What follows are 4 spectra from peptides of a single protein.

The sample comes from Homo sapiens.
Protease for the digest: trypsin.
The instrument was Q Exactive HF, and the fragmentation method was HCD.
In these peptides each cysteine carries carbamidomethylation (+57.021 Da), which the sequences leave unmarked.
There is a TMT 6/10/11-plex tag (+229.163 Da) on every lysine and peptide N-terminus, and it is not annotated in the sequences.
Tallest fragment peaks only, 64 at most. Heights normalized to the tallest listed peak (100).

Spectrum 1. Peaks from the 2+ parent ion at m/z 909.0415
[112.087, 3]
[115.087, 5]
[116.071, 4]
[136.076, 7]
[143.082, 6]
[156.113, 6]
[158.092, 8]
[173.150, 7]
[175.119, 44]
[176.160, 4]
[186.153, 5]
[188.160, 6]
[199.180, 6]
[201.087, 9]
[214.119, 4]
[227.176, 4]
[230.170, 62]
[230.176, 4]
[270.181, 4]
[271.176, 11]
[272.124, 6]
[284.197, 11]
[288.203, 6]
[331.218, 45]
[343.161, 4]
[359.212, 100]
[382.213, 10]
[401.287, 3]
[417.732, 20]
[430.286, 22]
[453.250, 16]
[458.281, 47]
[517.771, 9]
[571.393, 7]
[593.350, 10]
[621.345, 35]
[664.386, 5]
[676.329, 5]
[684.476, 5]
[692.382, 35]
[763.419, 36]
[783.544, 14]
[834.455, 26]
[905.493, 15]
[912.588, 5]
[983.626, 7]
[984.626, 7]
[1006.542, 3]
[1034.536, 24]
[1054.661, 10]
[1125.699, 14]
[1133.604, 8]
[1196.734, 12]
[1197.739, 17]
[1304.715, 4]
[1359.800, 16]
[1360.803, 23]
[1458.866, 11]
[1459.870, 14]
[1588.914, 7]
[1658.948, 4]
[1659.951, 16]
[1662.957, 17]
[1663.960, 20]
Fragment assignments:
- b1, 359.212
- cleaved tag, 230.170
- b2, 458.281
- a1, 331.218
- y1, 175.119
- b5, 763.419
- b3, 621.345
- b4, 692.382
- b6, 834.455
- b8, 1034.536
- y13 isotope, 1360.803
- a2, 430.286
- y12 isotope, 1197.739
- y13, 1359.800
- b7, 905.493
- y7, 783.544
- y14 isotope, 1459.870
- y11, 1125.699
- y12, 1196.734
- y2-NH3, 271.176
- y14, 1458.866
- int LGL, 284.197
- y10, 1054.661
- a3, 593.350
- int AE, 201.087
- b9, 1133.604
- y1-NH3, 158.092
- imm(Y), 136.076
- y5, 571.393
- y9 isotope, 984.626
- y9, 983.626
- int LI-CO, 199.180
- int AAE, 272.124
- y2, 288.203
- int AA, 143.082
- a4, 664.386
- y6, 684.476
- int AA-CO, 115.087
- y8, 912.588
- int VLG, 270.181
- int AAAE, 343.161
- int AAA, 214.119
- int LI, 227.176
- y3, 401.287
- imm(R-NH3), 112.087
- a8, 1006.542
Interpretation: EVYAAAAEVLGLILR (firm, 99%)

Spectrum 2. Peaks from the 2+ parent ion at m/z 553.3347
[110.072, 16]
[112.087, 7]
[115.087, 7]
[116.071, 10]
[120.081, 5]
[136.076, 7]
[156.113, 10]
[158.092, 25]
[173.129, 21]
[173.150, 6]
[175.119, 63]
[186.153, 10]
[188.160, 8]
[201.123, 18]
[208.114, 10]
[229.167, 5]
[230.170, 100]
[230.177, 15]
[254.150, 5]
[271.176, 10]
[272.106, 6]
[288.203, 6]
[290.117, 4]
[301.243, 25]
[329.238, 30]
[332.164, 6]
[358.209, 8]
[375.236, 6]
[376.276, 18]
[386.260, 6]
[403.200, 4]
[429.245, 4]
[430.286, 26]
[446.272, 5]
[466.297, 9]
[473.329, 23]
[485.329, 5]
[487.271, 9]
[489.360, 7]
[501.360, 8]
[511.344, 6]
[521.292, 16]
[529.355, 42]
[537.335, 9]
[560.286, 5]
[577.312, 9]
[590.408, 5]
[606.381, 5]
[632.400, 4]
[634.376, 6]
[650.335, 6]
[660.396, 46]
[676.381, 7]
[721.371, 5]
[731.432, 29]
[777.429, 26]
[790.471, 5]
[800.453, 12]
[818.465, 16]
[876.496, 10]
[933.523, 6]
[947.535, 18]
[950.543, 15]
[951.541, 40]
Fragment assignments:
- cleaved tag, 230.170
- y1, 175.119
- b4, 660.396
- b3, 529.355
- b1, 329.238
- b5, 731.432
- b2, 430.286
- y7, 777.429
- a1, 301.243
- y1-NH3, 158.092
- int TV-CO, 173.129
- int TV, 201.123
- b6, 818.465
- b6-H2O, 800.453
- y2-NH3, 271.176
- y5, 577.312
- a3, 501.360
- y3-NH3, 358.209
- y6, 676.381
- imm(R-NH3), 112.087
- y2, 288.203
- y3, 375.236
- b3-H2O, 511.344
- int MAS-H2O, 272.106
- int TVM, 332.164
- y4, 446.272
- a6, 790.471
- y5-NH3, 560.286
- int TVMA, 403.200
- y4-NH3, 429.245
- a4, 632.400
- int MAS, 290.117
Interpretation: VTVMASLR (firm, 99%)

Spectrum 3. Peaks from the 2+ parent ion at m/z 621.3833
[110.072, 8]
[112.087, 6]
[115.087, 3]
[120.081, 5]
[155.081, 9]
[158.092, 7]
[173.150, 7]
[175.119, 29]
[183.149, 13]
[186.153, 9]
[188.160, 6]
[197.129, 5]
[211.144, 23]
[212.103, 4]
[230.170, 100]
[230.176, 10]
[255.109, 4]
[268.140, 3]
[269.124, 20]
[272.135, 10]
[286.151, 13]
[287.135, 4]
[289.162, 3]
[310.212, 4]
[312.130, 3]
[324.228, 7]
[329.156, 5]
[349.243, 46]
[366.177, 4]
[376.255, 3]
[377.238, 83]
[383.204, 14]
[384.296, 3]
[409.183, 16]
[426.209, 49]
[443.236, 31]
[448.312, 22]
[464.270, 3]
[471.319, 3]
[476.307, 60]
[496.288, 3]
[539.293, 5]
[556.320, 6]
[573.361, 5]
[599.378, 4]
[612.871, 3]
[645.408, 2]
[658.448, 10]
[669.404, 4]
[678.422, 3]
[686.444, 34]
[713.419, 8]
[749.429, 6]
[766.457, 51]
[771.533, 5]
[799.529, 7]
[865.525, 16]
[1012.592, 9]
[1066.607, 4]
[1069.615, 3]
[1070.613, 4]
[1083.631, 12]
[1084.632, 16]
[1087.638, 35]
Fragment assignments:
- cleaved tag, 230.170
- b1, 377.238
- b2, 476.307
- y7, 766.457
- y4-NH3, 426.209
- a1, 349.243
- b4, 686.444
- y4, 443.236
- y1, 175.119
- int PL, 211.144
- a2, 448.312
- int PGN, 269.124
- y8, 865.525
- int PL-CO, 183.149
- a4, 658.448
- y2-NH3, 272.135
- int PG, 155.081
- int PLL, 324.228
- b5, 799.529
- y1-NH3, 158.092
- y5, 556.320
- y7-NH3, 749.429
- imm(R-NH3), 112.087
- y3-NH3, 329.156
- b3, 573.361
- y5-NH3, 539.293
- a5, 771.533
- int VP, 197.129
- imm(F), 120.081
- y6, 669.404
- int VPL, 310.212
- y2, 289.162
- precursor-NH3++, 612.871
Interpretation: FVPLLPGNR (firm, 99%)

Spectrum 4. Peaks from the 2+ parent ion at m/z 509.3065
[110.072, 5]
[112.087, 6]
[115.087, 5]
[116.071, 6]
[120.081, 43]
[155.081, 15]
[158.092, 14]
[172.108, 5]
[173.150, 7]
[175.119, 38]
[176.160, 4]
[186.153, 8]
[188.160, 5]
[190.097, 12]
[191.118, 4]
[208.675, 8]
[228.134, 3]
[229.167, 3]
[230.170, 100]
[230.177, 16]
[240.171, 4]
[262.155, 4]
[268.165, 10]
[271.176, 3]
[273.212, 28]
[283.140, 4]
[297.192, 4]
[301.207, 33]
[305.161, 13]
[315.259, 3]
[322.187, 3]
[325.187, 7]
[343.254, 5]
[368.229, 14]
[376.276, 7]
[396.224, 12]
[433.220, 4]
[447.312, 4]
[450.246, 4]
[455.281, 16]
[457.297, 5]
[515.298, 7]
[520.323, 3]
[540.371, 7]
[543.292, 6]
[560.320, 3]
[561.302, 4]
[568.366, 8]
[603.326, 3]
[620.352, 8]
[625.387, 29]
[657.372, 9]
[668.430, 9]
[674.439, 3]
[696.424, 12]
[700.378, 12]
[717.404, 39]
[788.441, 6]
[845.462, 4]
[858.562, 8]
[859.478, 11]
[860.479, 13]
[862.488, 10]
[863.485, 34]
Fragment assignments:
- cleaved tag, 230.170
- imm(F), 120.081
- y7, 717.404
- y1, 175.119
- b1, 301.207
- b5, 625.387
- a1, 273.212
- b3, 455.281
- int PG, 155.081
- y1-NH3, 158.092
- y2-NH3, 305.161
- b6, 696.424
- y7-NH3, 700.378
- int PGLGA, 396.224
- int PGL, 268.165
- a6, 668.430
- y6, 620.352
- b4, 568.366
- int PGLG, 325.187
- a4, 540.371
- imm(R-NH3), 112.087
- int PGLGAF, 543.292
- y4, 450.246
- y4-NH3, 433.220
- int GLG, 228.134
- y2, 322.187
- y6-NH3, 603.326
Interpretation: APGLGAFR (firm, 99%)

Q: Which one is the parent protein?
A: DNA-dependent protein kinase catalytic subunit (PRKDC, P78527).